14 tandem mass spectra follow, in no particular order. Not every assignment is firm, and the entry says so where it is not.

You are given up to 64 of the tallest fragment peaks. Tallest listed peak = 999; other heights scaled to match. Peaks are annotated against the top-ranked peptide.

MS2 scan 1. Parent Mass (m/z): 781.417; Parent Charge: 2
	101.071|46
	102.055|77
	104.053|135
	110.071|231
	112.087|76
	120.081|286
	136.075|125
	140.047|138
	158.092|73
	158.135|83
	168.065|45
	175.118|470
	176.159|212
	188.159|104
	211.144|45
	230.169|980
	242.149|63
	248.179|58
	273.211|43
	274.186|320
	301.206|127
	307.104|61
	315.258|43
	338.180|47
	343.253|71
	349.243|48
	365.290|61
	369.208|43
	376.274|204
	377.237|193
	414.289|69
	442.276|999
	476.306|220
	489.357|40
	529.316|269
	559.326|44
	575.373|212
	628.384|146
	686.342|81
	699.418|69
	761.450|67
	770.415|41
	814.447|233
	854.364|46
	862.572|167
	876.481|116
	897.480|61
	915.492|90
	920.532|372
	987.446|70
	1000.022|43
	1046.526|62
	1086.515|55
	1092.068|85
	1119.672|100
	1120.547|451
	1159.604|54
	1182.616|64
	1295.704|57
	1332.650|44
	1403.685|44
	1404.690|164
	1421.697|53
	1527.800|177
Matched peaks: {"y1+ +R": 175.118, "y4+ +PIG": 442.276, "y6+ +ED": 686.342, "y8+ +WD": 987.446, "y9+ +V": 1086.515, "b1+ +(tmt)-F": 377.237, "b2+ +V": 476.306, "b3+ +V": 575.373, "b4+ +W": 761.450, "b5+ +D": 876.481, "b7+ +ED": 1120.547, "y1-NH3+": 158.092, "a1+": 349.243, "imm. E": 102.055, "imm. R-NH3": 112.087, "imm. F": 120.081, "cleaved tag": 230.169}
ID: (tmt)-FVVWDEDPIGR (0.90)

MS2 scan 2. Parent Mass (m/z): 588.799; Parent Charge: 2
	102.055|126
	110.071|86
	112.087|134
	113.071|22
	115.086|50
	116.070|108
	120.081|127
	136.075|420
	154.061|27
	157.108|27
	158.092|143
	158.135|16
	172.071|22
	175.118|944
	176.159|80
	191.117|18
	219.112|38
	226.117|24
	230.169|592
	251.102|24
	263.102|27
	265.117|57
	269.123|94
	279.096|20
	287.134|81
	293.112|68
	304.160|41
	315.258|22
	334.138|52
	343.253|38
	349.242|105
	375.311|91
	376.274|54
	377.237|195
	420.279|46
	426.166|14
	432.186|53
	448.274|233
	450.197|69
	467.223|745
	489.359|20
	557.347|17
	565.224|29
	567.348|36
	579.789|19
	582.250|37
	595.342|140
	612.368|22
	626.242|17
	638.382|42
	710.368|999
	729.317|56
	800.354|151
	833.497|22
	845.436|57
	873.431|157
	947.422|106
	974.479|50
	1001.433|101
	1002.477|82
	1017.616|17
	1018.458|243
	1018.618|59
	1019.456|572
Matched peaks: nothing assigned
ID: unassigned

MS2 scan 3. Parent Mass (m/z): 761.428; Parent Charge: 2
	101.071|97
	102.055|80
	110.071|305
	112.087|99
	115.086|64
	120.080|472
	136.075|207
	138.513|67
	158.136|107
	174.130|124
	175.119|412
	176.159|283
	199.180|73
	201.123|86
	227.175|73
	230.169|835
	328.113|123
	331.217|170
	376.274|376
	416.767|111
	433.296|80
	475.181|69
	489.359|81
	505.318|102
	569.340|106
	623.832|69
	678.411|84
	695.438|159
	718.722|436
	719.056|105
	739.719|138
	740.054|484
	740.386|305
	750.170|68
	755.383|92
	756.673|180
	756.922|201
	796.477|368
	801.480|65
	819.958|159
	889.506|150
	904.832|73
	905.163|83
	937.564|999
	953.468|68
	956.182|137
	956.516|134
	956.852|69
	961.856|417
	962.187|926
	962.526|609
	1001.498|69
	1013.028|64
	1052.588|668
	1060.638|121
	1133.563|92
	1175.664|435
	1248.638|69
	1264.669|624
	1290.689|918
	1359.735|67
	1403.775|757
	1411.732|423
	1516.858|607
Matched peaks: nothing assigned
ID: unknown

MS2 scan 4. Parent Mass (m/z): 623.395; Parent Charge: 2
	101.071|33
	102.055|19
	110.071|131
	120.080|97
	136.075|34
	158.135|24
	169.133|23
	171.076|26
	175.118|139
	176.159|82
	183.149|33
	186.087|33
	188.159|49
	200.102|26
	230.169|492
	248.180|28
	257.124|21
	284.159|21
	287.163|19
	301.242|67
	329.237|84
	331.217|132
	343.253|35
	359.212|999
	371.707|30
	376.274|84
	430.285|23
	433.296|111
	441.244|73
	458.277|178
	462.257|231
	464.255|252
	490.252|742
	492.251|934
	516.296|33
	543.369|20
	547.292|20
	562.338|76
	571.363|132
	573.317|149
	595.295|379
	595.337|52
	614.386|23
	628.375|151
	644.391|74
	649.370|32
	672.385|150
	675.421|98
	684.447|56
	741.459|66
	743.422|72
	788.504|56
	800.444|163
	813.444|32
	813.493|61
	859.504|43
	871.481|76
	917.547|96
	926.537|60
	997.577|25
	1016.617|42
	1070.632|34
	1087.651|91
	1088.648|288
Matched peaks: {"y1+ +K(tmt)": 376.274, "y2+ +G": 433.296, "y3+ +E": 562.338, "y4+ +L": 675.421, "y5+ +L": 788.504, "y6+ +E": 917.547, "b1+ +(tmt)-V": 329.237, "b2+ +E": 458.277, "b3+ +L": 571.363, "b4+ +L": 684.447, "b5+ +E": 813.493, "a1+": 301.242, "a2+": 430.285, "a3+": 543.369, "p-H2O++": 614.386, "imm. E": 102.055, "cleaved tag": 230.169}
ID: (tmt)-VELLEGK(tmt) (0.90)

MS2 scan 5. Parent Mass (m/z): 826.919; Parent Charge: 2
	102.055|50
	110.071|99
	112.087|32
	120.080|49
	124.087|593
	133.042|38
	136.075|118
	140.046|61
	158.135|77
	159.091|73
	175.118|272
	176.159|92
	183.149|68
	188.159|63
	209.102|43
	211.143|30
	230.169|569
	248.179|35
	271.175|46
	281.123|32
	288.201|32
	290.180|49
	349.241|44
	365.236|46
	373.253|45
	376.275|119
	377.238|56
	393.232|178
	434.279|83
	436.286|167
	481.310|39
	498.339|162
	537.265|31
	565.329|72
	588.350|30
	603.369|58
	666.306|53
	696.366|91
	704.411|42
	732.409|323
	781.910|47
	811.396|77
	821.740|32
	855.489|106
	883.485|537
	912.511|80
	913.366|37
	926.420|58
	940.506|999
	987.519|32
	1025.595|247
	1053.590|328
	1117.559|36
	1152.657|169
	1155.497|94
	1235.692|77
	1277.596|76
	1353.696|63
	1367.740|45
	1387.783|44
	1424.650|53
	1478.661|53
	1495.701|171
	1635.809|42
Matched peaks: {"y1+ +R": 175.118, "y2+ +L": 288.201, "y4+ +PI": 498.339, "y8+": 987.519, "b1+ +(tmt)-F": 377.238, "b2+ +C(cam)": 537.265, "b3+ +E": 666.306, "b5+ +SC(cam)": 913.366, "b7+ +LE": 1155.497, "y2-NH3+": 271.175, "y4-NH3+": 481.310, "a1+": 349.241, "imm. E": 102.055, "imm. R-NH3": 112.087, "imm. F": 120.080, "imm. C(cam)": 133.042, "cleaved tag": 230.169}
ID: (tmt)-FC(cam)ESC(cam)LEPILR (0.85); else another sequence or form (0.15)

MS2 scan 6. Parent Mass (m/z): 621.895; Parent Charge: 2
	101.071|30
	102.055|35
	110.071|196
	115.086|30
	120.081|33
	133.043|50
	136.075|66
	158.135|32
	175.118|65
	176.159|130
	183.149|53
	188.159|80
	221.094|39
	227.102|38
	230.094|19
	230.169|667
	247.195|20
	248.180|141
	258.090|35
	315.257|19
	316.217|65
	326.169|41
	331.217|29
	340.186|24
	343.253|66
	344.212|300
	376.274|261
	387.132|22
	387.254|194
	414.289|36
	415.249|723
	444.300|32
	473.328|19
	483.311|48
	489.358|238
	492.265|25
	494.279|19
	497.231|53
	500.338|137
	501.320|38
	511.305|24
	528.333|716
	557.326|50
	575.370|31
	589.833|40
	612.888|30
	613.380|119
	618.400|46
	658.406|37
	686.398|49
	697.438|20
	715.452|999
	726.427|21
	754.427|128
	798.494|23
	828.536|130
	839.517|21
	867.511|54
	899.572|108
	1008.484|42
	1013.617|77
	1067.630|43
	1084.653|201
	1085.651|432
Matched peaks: {"y1+ +K(tmt)": 376.274, "y2+ +L": 489.358, "y3+ +E": 618.400, "y4+ +P": 715.452, "y5+ +L": 828.536, "y6+ +A": 899.572, "b1+ +(tmt)-N": 344.212, "b2+ +A": 415.249, "b3+ +L": 528.333, "b5+ +PE": 754.427, "b6+ +L": 867.511, "y4-H2O+": 697.438, "b3-NH3+": 511.305, "a1+": 316.217, "a2+": 387.254, "a3+": 500.338, "a5+": 726.427, "a6+": 839.517, "p-H2O++": 612.888, "p-NH3++": 613.380, "internal PE": 227.102, "internal LPE": 340.186, "imm. E": 102.055, "cleaved tag": 230.169}
ID: (tmt)-NALPELK(tmt) (0.90); else (tmt)-NALPEIK(tmt) (0.05)

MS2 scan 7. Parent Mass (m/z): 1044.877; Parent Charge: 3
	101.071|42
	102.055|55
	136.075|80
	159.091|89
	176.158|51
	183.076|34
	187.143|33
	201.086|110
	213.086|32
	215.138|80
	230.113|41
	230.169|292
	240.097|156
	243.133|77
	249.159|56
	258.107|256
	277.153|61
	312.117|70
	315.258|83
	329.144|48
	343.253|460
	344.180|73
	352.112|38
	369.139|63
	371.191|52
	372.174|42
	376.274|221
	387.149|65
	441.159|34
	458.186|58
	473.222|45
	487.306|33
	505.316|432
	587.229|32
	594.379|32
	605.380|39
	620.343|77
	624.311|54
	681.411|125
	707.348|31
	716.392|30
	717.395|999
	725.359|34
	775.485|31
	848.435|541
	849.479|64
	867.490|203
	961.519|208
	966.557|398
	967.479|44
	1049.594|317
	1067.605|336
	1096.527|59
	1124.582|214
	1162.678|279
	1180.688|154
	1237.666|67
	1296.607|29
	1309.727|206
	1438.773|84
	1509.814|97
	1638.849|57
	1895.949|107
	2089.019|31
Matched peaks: {"y1+ +K(tmt)": 376.274, "y2+ +E": 505.316, "y3+ +D": 620.343, "y4+ +P": 717.395, "y5+ +M": 848.435, "y6+ +I": 961.519, "y7+ +Y": 1124.582, "y8+ +I": 1237.666, "b1+ +(tmt)-L": 343.253, "b4+ +PPG": 594.379, "b5+ +S": 681.411, "b6+ +W": 867.490, "b7+ +V": 966.557, "b8+ +T": 1067.605, "b9+ +L": 1180.688, "b10+ +E": 1309.727, "b11+ +E": 1438.773, "b12+ +A": 1509.814, "b13+ +E": 1638.849, "b15+ +QE": 1895.949, "y2-H2O+": 487.306, "b6-H2O+": 849.479, "b8-H2O+": 1049.594, "b9-H2O+": 1162.678, "a1+": 315.258, "internal EA-H2O": 183.076, "internal TL-CO": 187.143, "internal EA": 201.086, "internal PD": 213.086, "internal TL": 215.138, "internal EQ-CO": 230.113, "internal EQ-H2O": 240.097, "internal LE": 243.133, "internal IY-CO": 249.159, "internal EQ": 258.107, "internal IY": 277.153, "internal AEQ": 329.144, "internal TLE": 344.180, "internal EQE-H2O": 369.139, "internal QEI": 371.191, "internal LEE": 372.174, "internal EQE": 387.149, "internal EAEQ": 458.186, "internal TLEE": 473.222, "internal PPGSWV": 624.311, "imm. Q": 101.071, "imm. E": 102.055, "imm. Y": 136.075, "imm. W": 159.091, "cleaved tag": 230.169}
ID: (tmt)-LPPGSWVTLEEAEQEIYIMPDEK(tmt) (0.99)

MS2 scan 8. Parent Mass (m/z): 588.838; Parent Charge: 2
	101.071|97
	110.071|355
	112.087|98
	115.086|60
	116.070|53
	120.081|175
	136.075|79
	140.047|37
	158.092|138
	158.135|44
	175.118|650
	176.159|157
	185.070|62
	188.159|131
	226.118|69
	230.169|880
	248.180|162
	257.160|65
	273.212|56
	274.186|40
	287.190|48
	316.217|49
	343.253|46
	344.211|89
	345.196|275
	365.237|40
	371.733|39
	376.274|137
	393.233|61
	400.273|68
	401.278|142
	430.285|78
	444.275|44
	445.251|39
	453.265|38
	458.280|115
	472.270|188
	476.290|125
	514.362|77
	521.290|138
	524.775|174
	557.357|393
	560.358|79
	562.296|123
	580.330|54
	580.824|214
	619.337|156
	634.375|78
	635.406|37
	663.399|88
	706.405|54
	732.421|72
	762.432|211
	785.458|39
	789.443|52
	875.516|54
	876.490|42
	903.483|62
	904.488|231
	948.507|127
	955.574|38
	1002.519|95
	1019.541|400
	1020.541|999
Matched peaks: {"y1+ +R": 175.118, "y2+ +V": 274.186, "y4+ +GN": 445.251, "b1+ +(tmt)-N": 344.211, "b2+ +Q": 472.270, "b3+ +F": 619.337, "b4+ +L": 732.421, "b5+ +G": 789.443, "b6+ +N": 903.483, "y1-NH3+": 158.092, "y2-NH3+": 257.160, "a1+": 316.217, "a2+": 444.275, "imm. Q": 101.071, "imm. R-NH3": 112.087, "imm. F": 120.081, "cleaved tag": 230.169}
ID: (tmt)-NQFLGNVR (0.90)

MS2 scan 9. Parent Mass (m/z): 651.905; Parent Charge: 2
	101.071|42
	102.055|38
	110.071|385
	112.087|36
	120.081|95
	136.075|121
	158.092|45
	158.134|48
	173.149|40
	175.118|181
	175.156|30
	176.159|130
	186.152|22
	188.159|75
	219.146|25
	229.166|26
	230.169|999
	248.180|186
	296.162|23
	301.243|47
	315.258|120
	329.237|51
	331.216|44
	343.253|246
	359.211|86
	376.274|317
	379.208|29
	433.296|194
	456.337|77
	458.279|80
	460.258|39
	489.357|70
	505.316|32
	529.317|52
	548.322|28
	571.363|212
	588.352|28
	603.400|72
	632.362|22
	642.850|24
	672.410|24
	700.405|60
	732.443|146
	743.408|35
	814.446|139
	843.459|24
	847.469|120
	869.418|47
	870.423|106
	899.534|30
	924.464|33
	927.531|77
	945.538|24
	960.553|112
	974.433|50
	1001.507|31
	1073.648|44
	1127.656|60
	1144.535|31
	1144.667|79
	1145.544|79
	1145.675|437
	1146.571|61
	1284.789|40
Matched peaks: {"y1+ +K(tmt)": 376.274, "y2+ +I": 489.357, "y3+ +N": 603.400, "y4+ +E": 732.443, "y5+ +D": 847.469, "y6+ +I": 960.553, "b1+ +(tmt)-L": 343.253, "b2+ +I": 456.337, "b3+ +D": 571.363, "b4+ +E": 700.405, "b5+ +N": 814.446, "b6+ +I": 927.531, "a1+": 315.258, "a4+": 672.410, "a6+": 899.534, "imm. E": 102.055, "cleaved tag": 230.169}
ID: (tmt)-LIDENIK(tmt) (0.30); else (tmt)-LIDENLK(tmt) (0.30); else (tmt)-LLDENLK(tmt) (0.30)

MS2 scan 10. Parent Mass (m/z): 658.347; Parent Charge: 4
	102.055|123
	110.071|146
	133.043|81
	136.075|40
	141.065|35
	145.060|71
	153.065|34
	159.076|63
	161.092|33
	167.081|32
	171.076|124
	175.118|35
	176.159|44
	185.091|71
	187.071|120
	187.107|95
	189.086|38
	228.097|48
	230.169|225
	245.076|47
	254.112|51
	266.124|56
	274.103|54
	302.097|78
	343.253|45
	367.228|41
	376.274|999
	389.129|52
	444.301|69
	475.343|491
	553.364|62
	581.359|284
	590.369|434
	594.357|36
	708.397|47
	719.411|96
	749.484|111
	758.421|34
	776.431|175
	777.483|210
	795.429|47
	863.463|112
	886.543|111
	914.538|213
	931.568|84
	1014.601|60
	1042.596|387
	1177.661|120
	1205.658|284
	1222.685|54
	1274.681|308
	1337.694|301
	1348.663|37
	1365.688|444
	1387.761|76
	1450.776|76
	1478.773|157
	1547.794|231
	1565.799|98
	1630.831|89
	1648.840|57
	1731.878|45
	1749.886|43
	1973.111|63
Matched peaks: {"y1+ +K(tmt)": 376.274, "y2+ +V": 475.343, "y3+ +D": 590.369, "y4+ +E": 719.411, "y5+ +G": 776.431, "y6+ +S": 863.463, "b1+ +(tmt)-L": 343.253, "b2+ +T": 444.301, "b3+ +H": 581.359, "b5+ +PV": 777.483, "b6+ +H": 914.538, "b7+ +Q": 1042.596, "b8+ +Y": 1205.658, "b9+ +C(cam)": 1365.688, "b10+ +L": 1478.773, "b11+ +S": 1565.799, "y5-H2O+": 758.421, "b9-NH3+": 1348.663, "b11-H2O+": 1547.794, "b12-H2O+": 1648.840, "b13-H2O+": 1749.886, "a3+": 553.364, "a5+": 749.484, "a6+": 886.543, "a7+": 1014.601, "a8+": 1177.661, "a9+": 1337.694, "a10+": 1450.776, "internal SG": 145.060, "internal GE-CO": 159.076, "internal ST-CO": 161.092, "internal ST-H2O": 171.076, "internal GE": 187.071, "internal ST": 189.086, "internal ED": 245.076, "internal HQ": 266.124, "internal SGE": 274.103, "internal GED": 302.097, "internal SGED": 389.129, "imm. E": 102.055, "imm. H": 110.071, "imm. C(cam)": 133.043, "imm. Y": 136.075, "cleaved tag": 230.169}
ID: (tmt)-LTHPVHQYC(cam)LSTTSGEDVK(tmt) (0.99)

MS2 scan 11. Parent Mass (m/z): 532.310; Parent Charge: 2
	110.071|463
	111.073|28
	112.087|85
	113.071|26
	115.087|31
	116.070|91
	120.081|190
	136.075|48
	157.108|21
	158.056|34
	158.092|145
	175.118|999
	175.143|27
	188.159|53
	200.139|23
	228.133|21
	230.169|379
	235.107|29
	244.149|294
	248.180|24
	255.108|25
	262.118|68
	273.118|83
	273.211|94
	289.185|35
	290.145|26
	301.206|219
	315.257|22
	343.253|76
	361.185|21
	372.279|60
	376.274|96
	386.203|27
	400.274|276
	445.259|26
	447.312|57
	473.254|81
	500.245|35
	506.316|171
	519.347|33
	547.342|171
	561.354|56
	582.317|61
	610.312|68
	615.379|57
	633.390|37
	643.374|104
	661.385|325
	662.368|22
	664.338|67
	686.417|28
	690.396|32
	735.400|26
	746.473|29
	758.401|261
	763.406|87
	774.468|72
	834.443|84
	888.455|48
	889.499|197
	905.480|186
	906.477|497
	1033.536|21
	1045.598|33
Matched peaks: {"y1+ +R": 175.118, "y2+ +D": 290.145, "y5+ +FNL": 664.338, "y6+ +V": 763.406, "b1+ +(tmt)-A": 301.206, "b2+ +V": 400.274, "b3+ +F": 547.342, "b4+ +N": 661.385, "b5+ +L": 774.468, "b6+ +D": 889.499, "y1-H2O+": 157.108, "y1-NH3+": 158.092, "y2-NH3+": 273.118, "y3-NH3+": 386.203, "y4-NH3+": 500.245, "b4-H2O+": 643.374, "a1+": 273.211, "a2+": 372.279, "a3+": 519.347, "a4+": 633.390, "a5+": 746.473, "internal NL-CO": 200.139, "internal NL": 228.133, "internal FN": 262.118, "internal VFN": 361.185, "imm. R-NH3": 112.087, "imm. F": 120.081, "cleaved tag": 230.169}
ID: (tmt)-AVFNLDR (0.85); else another sequence or form (0.15)

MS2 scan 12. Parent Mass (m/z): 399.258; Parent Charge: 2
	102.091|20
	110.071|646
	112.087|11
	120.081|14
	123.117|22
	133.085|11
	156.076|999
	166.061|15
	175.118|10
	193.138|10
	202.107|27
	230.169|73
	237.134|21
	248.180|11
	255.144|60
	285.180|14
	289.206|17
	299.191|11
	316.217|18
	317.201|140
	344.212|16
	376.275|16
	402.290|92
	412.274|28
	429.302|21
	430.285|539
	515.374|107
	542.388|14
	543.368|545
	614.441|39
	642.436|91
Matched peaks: nothing assigned
ID: no reliable match

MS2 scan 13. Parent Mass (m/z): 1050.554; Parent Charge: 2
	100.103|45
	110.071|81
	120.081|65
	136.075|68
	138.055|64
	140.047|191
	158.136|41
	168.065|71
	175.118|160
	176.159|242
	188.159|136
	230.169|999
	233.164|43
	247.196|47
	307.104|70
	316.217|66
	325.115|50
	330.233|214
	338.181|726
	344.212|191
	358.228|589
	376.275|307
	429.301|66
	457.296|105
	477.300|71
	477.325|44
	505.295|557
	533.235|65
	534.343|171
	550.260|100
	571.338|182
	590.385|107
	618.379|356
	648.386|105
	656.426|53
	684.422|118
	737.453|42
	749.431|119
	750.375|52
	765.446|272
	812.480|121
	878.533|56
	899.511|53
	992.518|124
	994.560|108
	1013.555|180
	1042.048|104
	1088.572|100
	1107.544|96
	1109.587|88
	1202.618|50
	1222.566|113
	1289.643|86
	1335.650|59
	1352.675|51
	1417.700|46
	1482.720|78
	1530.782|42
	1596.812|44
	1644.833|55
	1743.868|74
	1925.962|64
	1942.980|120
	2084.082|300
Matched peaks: {"y1+ +K(tmt)": 376.275, "y2+ +T": 477.325, "y3+ +G": 534.343, "y4+ +N": 648.386, "y5+ +T": 749.431, "y7+ +NE": 992.518, "y8+ +D": 1107.544, "y9+ +D": 1222.566, "y10+ +I": 1335.650, "y11+ +F": 1482.720, "b1+ +(tmt)-Q": 358.228, "b2+ +F": 505.295, "b3+ +I": 618.379, "b4+ +F": 765.446, "b5+ +I": 878.533, "a1+": 330.233, "a2+": 477.300, "a3+": 590.385, "a4+": 737.453, "imm. F": 120.081, "cleaved tag": 230.169}
ID: (tmt)-QFIFIDDNETNGTK(tmt) (0.99)

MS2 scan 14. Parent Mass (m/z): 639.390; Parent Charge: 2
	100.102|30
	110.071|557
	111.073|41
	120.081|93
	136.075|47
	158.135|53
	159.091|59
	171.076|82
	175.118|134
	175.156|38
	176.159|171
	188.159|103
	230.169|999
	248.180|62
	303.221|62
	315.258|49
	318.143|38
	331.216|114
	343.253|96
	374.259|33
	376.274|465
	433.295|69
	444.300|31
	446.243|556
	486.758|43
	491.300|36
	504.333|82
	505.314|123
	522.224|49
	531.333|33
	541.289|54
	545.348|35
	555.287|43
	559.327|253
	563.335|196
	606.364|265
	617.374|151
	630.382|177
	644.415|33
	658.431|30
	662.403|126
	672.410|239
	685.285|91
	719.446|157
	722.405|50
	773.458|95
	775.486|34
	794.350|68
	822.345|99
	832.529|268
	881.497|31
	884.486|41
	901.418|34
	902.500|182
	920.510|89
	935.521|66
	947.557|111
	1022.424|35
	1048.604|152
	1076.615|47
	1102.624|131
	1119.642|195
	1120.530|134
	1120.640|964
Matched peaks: {"y1+ +K(tmt)": 376.274, "y2+ +E": 505.314, "y3+ +T": 606.364, "y4+ +L": 719.446, "y5+ +L": 832.529, "y6+ +D": 947.557, "b1+ +(tmt)-T": 331.216, "b2+ +D": 446.243, "b3+ +L": 559.327, "b4+ +L": 672.410, "b5+ +T": 773.458, "b6+ +E": 902.500, "b6-H2O+": 884.486, "a1+": 303.221, "a3+": 531.333, "a4+": 644.415, "p-H2O++": 630.382, "cleaved tag": 230.169}
ID: (tmt)-TDLLTEK(tmt) (0.90)

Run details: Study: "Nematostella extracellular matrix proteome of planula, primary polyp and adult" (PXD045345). Sample organism: Nematostella vectensis. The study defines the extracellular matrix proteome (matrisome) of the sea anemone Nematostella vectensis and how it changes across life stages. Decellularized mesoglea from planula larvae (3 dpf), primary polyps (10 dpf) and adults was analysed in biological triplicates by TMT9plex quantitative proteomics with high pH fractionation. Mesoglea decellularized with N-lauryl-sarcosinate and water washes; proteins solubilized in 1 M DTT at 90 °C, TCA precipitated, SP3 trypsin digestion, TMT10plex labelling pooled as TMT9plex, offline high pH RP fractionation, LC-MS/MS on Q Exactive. Proteins were cut into peptides with trypsin. Acquired on Q Exactive.